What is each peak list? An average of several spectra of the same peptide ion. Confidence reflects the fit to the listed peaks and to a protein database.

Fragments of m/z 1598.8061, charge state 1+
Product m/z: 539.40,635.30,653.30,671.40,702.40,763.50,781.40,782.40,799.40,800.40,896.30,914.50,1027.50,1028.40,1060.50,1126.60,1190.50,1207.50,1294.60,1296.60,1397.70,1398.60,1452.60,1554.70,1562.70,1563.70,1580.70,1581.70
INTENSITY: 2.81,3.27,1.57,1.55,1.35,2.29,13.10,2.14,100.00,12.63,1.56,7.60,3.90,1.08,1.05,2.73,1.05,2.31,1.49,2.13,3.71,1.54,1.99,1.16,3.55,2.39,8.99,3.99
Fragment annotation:
799.40  y_7+
914.50  y_8+
1027.50  y_9+
1126.60  y_10+
1296.60  y_12+
1397.70  y_13+
781.40  y_7-H2O+
1580.70  parent-H2O+
1028.40  y_9+ iso1
1398.60  y_13+ iso1
Call: SNTGLVIDPYFSGTK
Est. probability: 0.99
Modifications: none | Elemental formula: C72H111N17O24 | Matched intensity: 75% | Cleavages seen: 6 of 14 | Protein match: Glycerol kinase (glpK, P0A6F3) | Location: 127-141 | Order taken from the database: S1-N2, G4-L5, P9-K15

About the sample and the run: Organism of origin: Escherichia coli. Fragmentation | CID. Fragment m/z values are accurate only to about 0.5.